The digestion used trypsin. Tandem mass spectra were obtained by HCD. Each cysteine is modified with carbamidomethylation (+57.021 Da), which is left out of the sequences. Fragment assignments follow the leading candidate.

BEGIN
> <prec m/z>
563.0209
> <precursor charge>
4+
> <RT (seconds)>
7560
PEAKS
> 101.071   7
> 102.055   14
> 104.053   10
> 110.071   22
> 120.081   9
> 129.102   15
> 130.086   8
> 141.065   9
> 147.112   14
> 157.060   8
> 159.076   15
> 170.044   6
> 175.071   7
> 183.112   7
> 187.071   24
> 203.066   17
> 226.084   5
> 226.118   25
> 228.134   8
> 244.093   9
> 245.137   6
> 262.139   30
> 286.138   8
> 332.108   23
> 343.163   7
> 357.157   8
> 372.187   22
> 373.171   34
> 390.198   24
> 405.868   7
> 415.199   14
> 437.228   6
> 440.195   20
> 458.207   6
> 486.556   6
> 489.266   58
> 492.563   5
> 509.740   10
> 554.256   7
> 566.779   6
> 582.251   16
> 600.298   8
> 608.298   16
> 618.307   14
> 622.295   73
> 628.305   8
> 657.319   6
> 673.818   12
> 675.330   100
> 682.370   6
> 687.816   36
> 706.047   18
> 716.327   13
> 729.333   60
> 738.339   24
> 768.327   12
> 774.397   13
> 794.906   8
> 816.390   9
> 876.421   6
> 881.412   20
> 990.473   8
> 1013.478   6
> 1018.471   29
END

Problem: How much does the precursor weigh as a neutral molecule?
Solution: 2248.054 Da, from (m/z − 1.00728) × 4.

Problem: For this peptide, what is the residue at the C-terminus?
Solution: K (lysine).

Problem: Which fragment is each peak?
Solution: y1 +K 147.112 | y2 +D 262.139 | y3 +Q 390.198 | y4 +V 489.266 | y4 2+ 245.137 | y5 +E 618.307 | y6 +G 675.330 | y7 +V 774.397 | b2 +SD 203.066 | b3 +E 332.108 | b5 +IH 582.251 | b6 +W 768.327 | b7 +L 881.412 | b8 +H 1018.471 | b8 2+ 509.740 | b10 2+ +PQ 622.295 | b10 3+ 415.199 | b11 2+ +M 687.816 | b12 2+ +T 738.339 | b12 3+ 492.563 | b14 2+ +VG 816.390 | y1-H2O 129.102 | y1-NH3 130.086 | y3-H2O 372.187 | y3-NH3 373.171 | y5-H2O 600.298 | y6-H2O 657.319 | b12-H2O 2+ 729.333 | a2 175.071 | a5 554.256 | a8 990.473 | int(GE-CO) 159.076 | int(GE) 187.071 | int(PQ) 226.118 | int(VQ) 228.134 | int(QD) 244.093 | int(VGE) 286.138 | int(VQD) 343.163 | int(PQM) 357.157 | int(IHW) 437.228 | int(PQMT) 458.207 | immonium Q 101.071 | immonium E 102.055 | immonium M 104.053 | immonium H 110.071

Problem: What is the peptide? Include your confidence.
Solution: {"SDEIHWLHPQMTVGEVQDK": "99%"}

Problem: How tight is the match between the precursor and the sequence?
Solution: The theoretical m/z is 563.0218, which gives an error of -1.7 ppm.

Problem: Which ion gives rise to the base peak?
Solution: The identity of the m/z 675.330 peak is y6: the last 6 residues (GEVQDK), charge 1+.